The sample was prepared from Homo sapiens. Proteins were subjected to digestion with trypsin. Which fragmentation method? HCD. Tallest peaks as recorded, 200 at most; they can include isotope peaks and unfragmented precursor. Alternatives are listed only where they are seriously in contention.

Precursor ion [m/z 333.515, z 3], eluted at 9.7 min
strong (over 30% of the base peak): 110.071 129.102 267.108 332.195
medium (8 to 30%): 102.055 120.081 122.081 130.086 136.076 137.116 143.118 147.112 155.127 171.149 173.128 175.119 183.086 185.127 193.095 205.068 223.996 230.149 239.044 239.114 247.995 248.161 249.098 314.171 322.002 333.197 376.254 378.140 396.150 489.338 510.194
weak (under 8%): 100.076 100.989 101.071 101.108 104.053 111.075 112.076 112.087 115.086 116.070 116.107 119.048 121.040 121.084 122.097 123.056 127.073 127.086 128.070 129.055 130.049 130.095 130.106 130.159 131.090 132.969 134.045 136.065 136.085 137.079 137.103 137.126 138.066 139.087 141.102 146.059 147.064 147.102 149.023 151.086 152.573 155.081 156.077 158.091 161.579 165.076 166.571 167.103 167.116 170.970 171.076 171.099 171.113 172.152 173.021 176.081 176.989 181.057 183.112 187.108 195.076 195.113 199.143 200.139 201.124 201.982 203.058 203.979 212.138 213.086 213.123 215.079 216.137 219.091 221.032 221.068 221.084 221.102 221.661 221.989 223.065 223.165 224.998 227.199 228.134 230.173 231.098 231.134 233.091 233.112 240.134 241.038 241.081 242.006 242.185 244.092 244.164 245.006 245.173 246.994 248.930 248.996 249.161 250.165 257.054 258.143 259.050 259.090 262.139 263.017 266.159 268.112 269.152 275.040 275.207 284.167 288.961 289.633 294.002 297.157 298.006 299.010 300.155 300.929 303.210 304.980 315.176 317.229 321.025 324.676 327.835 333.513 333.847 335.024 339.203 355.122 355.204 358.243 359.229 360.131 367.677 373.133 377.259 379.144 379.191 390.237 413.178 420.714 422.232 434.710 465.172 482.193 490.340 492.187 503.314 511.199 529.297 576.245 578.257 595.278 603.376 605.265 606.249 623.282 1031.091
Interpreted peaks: [(101.108, "Imm-K"), (102.055, "Imm-E"), (110.071, "Imm-H"), (111.075, "Imm-H 13C"), (116.070, "y2-17^2"), (129.102, "y1-18"), (130.086, "y1-17"), (147.112, "y1"), (230.149, "y2-18"), (231.134, "y2-17"), (239.114, "a2"), (245.173, "y4^2"), (248.161, "y2"), (249.098, "b2-18"), (267.108, "b2"), (268.112, "b2 13C"), (327.835, "precursor-17^3"), (333.513, "precursor^3"), (333.847, "precursor^3 13C"), (355.122, "int. EEN-18"), (358.243, "y3-18"), (359.229, "y3-17"), (367.677, "b6-17^2"), (373.133, "int. EEN"), (376.254, "y3"), (377.259, "y3 13C"), (378.140, "b3-18"), (379.144, "b3-18 13C"), (396.150, "b3"), (422.232, "y7-18^2"), (489.338, "y4"), (490.340, "y4 13C"), (492.187, "b4-18"), (510.194, "b4"), (511.199, "b4 13C"), (595.278, "a5"), (603.376, "y5"), (605.265, "b5-18"), (606.249, "b5-17"), (623.282, "b5")]
Ranked matches:
- HEENLKTK | confident, 99%
Formula: C42H71N13O15
Calculated mass: 997.5193 Da
Matched intensity: 40%
Bond coverage: 6 of 7
From protein: Large ribosomal subunit protein uL29 (RPL35, P42766)
Residues: 98-105
Taxon: Homo sapiens
Precursor neutral mass: 997.523 Da